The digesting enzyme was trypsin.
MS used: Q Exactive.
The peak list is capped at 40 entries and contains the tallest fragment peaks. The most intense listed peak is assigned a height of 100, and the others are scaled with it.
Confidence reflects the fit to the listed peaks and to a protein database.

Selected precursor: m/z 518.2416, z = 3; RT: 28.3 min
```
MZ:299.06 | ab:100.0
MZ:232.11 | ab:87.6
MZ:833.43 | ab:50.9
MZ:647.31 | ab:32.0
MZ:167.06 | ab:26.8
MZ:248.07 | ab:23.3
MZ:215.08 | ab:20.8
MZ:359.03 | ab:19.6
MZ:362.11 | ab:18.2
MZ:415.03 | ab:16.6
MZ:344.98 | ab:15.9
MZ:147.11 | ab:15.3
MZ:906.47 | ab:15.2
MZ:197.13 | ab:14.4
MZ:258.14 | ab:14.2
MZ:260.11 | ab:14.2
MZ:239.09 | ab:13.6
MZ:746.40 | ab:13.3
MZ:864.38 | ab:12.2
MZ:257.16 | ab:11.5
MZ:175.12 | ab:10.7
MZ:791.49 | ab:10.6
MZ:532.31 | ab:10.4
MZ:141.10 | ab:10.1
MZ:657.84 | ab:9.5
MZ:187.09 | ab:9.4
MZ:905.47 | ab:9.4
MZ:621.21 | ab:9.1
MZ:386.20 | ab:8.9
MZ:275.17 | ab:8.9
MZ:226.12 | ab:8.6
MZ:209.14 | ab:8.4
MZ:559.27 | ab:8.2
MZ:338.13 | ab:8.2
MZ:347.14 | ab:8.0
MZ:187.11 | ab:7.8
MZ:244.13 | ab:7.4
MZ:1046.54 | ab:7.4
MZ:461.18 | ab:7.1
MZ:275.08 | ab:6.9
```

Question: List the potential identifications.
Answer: C[+57.0215]VSC[+57.0215]NVSVDKEQK [99%]

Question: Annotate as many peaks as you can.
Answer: 147.11 (y1+); 275.17 (y2+); 532.31 (y4+); 746.40 (y6+); 833.43 (y7+); 1046.54 (y9+); 647.31 (y11++); 260.11 (b2+); 347.14 (b3+); 621.21 (b5+); 257.16 (y2-H2O+); 258.14 (y2-NH3+); 386.20 (y3-H2O+); 232.11 (a2+); 362.11 (internal SC[+57.0215]N); 461.18 (internal VSC[+57.0215]N)

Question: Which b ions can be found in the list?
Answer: b2, b3 and b5.

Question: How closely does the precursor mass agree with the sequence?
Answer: Since the calculated m/z is 518.2413, the error works out to +0.5 ppm.

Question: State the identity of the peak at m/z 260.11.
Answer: m/z 260.11 is identified as b2+, representing the first 2 residues (CV), charge 1+.

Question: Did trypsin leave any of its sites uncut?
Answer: 1 found, after K10.